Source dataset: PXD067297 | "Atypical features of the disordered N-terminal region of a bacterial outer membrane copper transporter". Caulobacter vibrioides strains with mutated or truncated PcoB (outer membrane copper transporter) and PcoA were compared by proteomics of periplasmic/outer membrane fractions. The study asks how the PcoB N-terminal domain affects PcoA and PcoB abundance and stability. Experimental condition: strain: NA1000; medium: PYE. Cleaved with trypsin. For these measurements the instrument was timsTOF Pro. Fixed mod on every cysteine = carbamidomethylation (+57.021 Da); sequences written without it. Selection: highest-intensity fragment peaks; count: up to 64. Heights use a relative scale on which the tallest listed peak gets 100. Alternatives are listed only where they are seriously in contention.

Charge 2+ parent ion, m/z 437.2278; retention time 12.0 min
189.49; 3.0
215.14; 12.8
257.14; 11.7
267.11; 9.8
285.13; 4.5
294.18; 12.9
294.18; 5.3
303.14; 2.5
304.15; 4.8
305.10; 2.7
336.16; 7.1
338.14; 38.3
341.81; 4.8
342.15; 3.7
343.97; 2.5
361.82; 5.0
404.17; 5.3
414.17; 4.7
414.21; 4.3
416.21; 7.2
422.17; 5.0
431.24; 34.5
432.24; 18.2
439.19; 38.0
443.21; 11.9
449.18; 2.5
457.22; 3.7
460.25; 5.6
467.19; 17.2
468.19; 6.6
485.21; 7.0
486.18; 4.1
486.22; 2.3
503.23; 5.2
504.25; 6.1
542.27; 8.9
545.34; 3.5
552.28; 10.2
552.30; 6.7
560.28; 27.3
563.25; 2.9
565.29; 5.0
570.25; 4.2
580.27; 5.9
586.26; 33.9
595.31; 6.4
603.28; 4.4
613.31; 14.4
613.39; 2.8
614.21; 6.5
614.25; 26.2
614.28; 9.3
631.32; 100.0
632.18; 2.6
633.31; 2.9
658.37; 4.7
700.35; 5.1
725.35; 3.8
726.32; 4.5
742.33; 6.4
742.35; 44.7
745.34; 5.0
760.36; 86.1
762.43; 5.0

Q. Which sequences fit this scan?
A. LEAEHFK - very strong, 99%

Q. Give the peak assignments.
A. a2+ = 215.14; internal HF-CO = 257.14; internal EH = 267.11; internal HF = 285.13; y2+ = 294.18; internal AEH = 338.14; y3-NH3+ = 414.21; y3+ = 431.24; b4+ = 443.21; y4-H2O+ = 542.27; y4+ = 560.28; b5+ = 580.27; y5-H2O+ = 613.31; y5+ = 631.32; y6-H2O+ = 742.35; y6+ = 760.36

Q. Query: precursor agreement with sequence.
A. Calculated m/z: 437.2269; error: +2.1 ppm.

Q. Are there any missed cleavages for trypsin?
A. There are none.